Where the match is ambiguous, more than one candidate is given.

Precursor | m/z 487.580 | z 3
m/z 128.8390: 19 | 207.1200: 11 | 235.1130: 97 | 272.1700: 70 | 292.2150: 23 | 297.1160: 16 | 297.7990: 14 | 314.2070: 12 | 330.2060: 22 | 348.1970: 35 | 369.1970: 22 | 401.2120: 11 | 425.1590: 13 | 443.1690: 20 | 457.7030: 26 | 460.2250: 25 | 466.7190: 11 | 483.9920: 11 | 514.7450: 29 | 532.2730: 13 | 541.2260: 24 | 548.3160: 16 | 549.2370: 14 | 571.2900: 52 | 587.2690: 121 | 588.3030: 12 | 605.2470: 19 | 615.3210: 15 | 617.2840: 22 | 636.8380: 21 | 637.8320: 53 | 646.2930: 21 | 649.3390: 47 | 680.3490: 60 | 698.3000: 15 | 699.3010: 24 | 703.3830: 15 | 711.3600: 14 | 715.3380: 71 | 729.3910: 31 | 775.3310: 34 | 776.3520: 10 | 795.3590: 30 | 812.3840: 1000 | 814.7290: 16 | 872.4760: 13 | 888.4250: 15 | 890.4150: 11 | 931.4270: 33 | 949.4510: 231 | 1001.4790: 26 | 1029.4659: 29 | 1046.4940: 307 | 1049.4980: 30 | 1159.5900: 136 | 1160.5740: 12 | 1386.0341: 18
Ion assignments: y2 +PR at 272.1700, y3 +E at 401.2120, y5 +AD at 587.2690, y6 +Q at 715.3380, y7 +P at 812.3840, y8 +H at 949.4510, y9 +P at 1046.4940, y10 +L at 1159.5900, y11^2 +L at 636.8380, y12^2 +S at 680.3490, y6-17 at 698.3000, y7-17 at 795.3590, y8-18 at 931.4270, y8-17^2 at 466.7190, y9-17 at 1029.4659, y9-18^2 at 514.7450, y10-18^2 at 571.2900, internal-SLL at 314.2070, internal-PHPQ at 460.2250, internal-PQADE at 541.2260, internal-PHPQAD at 646.2930
Likeliest peptide: TSLLPHPQADEPR
Chance of being right: 99%
Lower-ranked matches: -
Modified residues: none; Chemical formula: C63H101N19O21; Theoretical neutral mass: 1459.7419 Da; Bonds covered: 10 of 12; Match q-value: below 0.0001; Observed mass: 1459.718 Da

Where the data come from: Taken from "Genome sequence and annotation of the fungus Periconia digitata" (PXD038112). Taxon: Periconia digitata. Proteomic data were generated to support genome annotation of the fungus Periconia digitata, grown in several liquid media. Mycelium proteins were extracted sequentially with different buffers and analysed by LC-MS/MS. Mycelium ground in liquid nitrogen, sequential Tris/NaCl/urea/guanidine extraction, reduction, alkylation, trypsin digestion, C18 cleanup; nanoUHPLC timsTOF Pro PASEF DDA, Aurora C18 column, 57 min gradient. Recorded for this sample: strain: Y3 (CNCM I-4278); material: mycelium. Proteins were proteolysed with trypsin. The instrument in this experiment was timsTOF Pro.